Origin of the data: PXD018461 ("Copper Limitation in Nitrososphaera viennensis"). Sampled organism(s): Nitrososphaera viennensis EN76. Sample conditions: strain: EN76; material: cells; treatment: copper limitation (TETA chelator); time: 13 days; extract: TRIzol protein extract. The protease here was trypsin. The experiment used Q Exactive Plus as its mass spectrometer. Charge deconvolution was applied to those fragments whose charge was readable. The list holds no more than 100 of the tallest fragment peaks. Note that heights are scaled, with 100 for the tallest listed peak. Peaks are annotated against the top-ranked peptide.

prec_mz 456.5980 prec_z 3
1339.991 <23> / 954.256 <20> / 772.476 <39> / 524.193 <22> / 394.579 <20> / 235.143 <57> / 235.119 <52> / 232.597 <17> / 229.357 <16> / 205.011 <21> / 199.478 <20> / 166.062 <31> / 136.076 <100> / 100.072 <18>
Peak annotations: 136.076 (imm. Y) | 235.119 (internal PH) | 235.143 (a2+) | 772.476 (y6+)
Plausible peptides:
- VYPHVILRENK (prob. 60%)